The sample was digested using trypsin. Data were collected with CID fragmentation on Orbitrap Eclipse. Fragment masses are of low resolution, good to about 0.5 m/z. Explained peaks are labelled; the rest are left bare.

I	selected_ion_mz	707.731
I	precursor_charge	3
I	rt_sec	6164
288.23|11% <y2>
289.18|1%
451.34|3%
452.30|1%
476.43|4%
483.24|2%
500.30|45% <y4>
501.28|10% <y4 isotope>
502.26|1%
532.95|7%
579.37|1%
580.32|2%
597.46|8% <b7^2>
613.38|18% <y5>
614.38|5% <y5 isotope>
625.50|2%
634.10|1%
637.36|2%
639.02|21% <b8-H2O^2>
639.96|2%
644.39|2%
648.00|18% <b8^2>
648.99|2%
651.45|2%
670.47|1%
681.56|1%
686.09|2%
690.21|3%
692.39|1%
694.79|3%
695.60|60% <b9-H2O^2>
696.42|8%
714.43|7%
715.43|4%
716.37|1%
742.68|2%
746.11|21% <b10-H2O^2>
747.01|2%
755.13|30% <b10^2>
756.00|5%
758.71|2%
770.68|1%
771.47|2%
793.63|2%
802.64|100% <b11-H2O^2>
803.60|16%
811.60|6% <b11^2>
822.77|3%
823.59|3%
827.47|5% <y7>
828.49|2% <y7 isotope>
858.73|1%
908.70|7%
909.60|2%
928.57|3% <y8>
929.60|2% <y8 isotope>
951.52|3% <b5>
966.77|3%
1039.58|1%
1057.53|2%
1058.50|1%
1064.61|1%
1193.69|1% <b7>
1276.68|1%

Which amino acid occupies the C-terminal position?
That is arginine (R).

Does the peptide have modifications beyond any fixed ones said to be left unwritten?
Yes, the peptide carries a TMTpro tag on the N-terminus.

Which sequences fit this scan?
(tmtpro)-FLEQELETITIPDLR
Assignment confidence: 99%
Next best: nothing close

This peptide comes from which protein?
Phospholipid transfer protein (PLTP, P55058), residues 41 to 55.